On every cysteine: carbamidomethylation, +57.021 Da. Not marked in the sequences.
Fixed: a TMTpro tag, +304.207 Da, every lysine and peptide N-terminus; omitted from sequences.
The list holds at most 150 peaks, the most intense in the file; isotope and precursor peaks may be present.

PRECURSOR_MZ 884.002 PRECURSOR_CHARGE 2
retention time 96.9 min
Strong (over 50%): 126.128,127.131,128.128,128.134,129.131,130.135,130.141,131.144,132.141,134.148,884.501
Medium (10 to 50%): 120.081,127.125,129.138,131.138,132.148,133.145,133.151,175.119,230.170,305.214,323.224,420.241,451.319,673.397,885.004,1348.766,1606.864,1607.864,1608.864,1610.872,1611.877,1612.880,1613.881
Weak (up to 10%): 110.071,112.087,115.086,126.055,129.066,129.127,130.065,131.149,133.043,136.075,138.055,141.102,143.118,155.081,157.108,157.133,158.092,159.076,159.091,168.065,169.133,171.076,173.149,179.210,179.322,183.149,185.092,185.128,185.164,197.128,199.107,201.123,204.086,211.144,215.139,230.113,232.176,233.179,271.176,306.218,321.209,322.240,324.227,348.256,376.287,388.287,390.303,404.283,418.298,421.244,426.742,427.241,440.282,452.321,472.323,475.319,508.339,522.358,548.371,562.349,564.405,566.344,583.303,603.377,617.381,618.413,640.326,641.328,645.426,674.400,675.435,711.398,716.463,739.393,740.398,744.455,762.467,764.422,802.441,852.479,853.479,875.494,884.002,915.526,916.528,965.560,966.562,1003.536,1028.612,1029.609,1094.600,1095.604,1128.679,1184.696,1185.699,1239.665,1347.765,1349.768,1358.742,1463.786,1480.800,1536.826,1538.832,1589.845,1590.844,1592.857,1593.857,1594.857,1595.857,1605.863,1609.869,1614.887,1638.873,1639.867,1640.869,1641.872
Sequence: DYGVLLEGSGLALR (0.99)
Mods: only the fixed ones; Theoretical neutral mass: 1765.9899 Da; Intensity explained: 63%; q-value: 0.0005; Organism: Homo sapiens; Order taken from the database: G8-G10, L11-L13
Annotated peaks: 112.087 immonium R-NH3, 126.128 reporter, 127.125 reporter, 127.131 reporter, 128.128 reporter, 128.134 reporter, 129.127 reporter, 129.131 reporter, 129.138 reporter, 130.135 reporter, 130.141 reporter, 131.138 reporter, 131.144 reporter, 131.149 reporter, 132.141 reporter, 132.148 reporter, 133.145 reporter, 133.151 reporter, 134.148 reporter, 136.075 immonium Y, 157.108 y1-H2O, 158.092 y1-NH3, 175.119 y1, 271.176 y2-NH3, 305.214 tag ion, 306.218 tag ion M+1, 420.241 b1, 421.244 b1 M+1, 472.323 y4, 583.303 b2, 640.326 b3, 641.328 b3 M+1, 673.397 y7, 674.400 y7 M+1, 711.398 a4, 739.393 b4, 740.398 b4 M+1, 802.441 y8, 852.479 b5, 875.494 prec-NH3(2+), 884.002 prec(2+), 915.526 y9, 965.560 b6, 1028.612 y10, 1094.600 b7, 1184.696 y12, 1347.765 y13

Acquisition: The sample was taken from Homo sapiens. The proteins underwent trypsin digestion. Instrument: Orbitrap Exploris 480 (fragmentation by HCD).